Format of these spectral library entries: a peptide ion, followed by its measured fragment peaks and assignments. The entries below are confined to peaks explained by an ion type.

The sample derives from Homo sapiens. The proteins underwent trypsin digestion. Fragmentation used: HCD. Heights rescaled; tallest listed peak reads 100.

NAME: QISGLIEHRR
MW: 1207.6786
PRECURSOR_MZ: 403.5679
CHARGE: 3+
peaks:
Mz 101.07 Int 1.59 = a1
Mz 110.07 Int 15.11 = Imm-H
Mz 112.09 Int 3.81 = Imm-R-NH3
Mz 158.09 Int 2.04 = y1-NH3
Mz 175.12 Int 22.77 = y1
Mz 214.16 Int 8.25 = a2
Mz 224.14 Int 4.42 = b2-H2O
Mz 225.12 Int 3.97 = b2-NH3
Mz 234.64 Int 16.63 = y3 2+
Mz 258.15 Int 3.49 = internal ISG
Mz 299.16 Int 3.75 = y4 2+
Mz 312.15 Int 1.70 = b3-NH3
Mz 323.19 Int 2.14 = y8 3+
Mz 355.71 Int 13.38 = y5 2+
Mz 397.56 Int 69.87 = precursor-H2O 3+
Mz 412.25 Int 10.02 = y6 2+
Mz 440.76 Int 28.37 = y7 2+
Mz 451.25 Int 1.47 = y3-NH3
Mz 468.28 Int 1.31 = y3
Mz 475.27 Int 2.12 = y8-H2O 2+
Mz 475.76 Int 9.75 = y8-NH3 2+
Mz 484.28 Int 100.00 = y8 2+
Mz 540.82 Int 4.17 = y9 2+
Mz 580.29 Int 4.84 = y4-NH3
Mz 693.38 Int 3.85 = y5-NH3
Mz 723.40 Int 1.59 = b7-H2O
Est. probability: 0.99

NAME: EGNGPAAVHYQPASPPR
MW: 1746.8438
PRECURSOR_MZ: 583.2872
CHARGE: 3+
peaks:
Mz 110.07 Int 11.84 = Imm-H
Mz 136.08 Int 6.46 = Imm-Y
Mz 141.10 Int 4.73 = internal PA-CO
Mz 169.06 Int 15.75 = b2-H2O
Mz 169.10 Int 6.70 = internal PA
Mz 172.07 Int 5.94 = internal GN
Mz 175.12 Int 4.37 = y1
Mz 187.07 Int 4.29 = b2
Mz 237.13 Int 12.27 = internal VH
Mz 240.13 Int 8.38 = internal PAA
Mz 273.13 Int 4.03 = internal HY-CO
Mz 283.10 Int 25.22 = b3-H2O
Mz 301.13 Int 6.68 = internal HY
Mz 308.17 Int 10.06 = internal AVH
Mz 312.68 Int 9.33 = y6 2+
Mz 339.20 Int 4.87 = internal PAAV
Mz 340.12 Int 23.10 = b4-H2O
Mz 352.20 Int 8.78 = y3-NH3
Mz 369.22 Int 19.98 = y3
Mz 400.20 Int 6.43 = internal VHY
Mz 429.19 Int 7.62 = internal HYQ
Mz 437.18 Int 4.96 = b5-H2O
Mz 456.26 Int 23.61 = y4
Mz 476.26 Int 5.35 = internal PAAVH
Mz 508.21 Int 6.64 = b6-H2O
Mz 518.26 Int 4.37 = y9-NH3 2+
Mz 526.77 Int 26.25 = y9 2+
Mz 528.26 Int 4.03 = internal VHYQ
Mz 576.30 Int 9.77 = y10 2+
Mz 611.82 Int 15.75 = y11 2+
Mz 624.34 Int 100.00 = y6
Mz 639.32 Int 4.79 = internal PAAVHY
Mz 647.34 Int 13.16 = y12 2+
Mz 695.86 Int 23.03 = y13 2+
Mz 696.36 Int 23.88 = y13 2+ M+1
Mz 724.37 Int 14.99 = y14 2+
Mz 734.39 Int 3.30 = y7-H2O
Mz 735.38 Int 5.44 = y7-NH3
Mz 752.40 Int 24.23 = y7
Mz 898.44 Int 4.61 = y8-NH3
Mz 915.47 Int 41.31 = y8
Mz 1052.53 Int 23.82 = y9
Mz 1151.60 Int 4.86 = y10
Est. probability: 0.99

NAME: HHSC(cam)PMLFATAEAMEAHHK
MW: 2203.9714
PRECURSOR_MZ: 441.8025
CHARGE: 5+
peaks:
Mz 102.06 Int 10.66 = Imm-E
Mz 104.05 Int 13.99 = Imm-M
Mz 110.07 Int 100.00 = Imm-H
Mz 120.08 Int 90.58 = Imm-F
Mz 145.10 Int 14.59 = internal AT-CO
Mz 173.09 Int 18.43 = internal AT
Mz 201.09 Int 11.18 = internal AE
Mz 247.13 Int 7.82 = a2
Mz 261.60 Int 7.03 = b4 2+
Mz 266.16 Int 8.41 = y2-H2O
Mz 275.13 Int 30.27 = b2
Mz 284.17 Int 8.62 = y2
Mz 310.12 Int 23.73 = b5 2+
Mz 375.64 Int 21.35 = b6 2+
Mz 403.19 Int 7.95 = y7-H2O 2+
Mz 412.20 Int 12.76 = y7 2+
Mz 421.23 Int 4.16 = y3
Mz 432.19 Int 28.00 = b7 2+
Mz 438.20 Int 7.24 = precursor-H2O 5+
Mz 467.71 Int 17.02 = y8-H2O 2+
Mz 476.72 Int 11.43 = y8 2+
Mz 492.27 Int 7.81 = y4
Mz 505.72 Int 13.01 = b8 2+
Mz 506.22 Int 15.03 = b8 2+ M+1
Mz 512.24 Int 19.98 = y9 2+
Mz 522.19 Int 16.13 = b4
Mz 562.76 Int 13.70 = y10 2+
Mz 589.27 Int 8.76 = y11-H2O 2+
Mz 598.28 Int 7.26 = y11 2+
Mz 621.31 Int 13.04 = y5
Mz 750.28 Int 26.68 = b6
Mz 752.35 Int 12.66 = y6
Mz 823.39 Int 11.12 = y7
Mz 863.37 Int 25.15 = b7
Est. probability: 0.99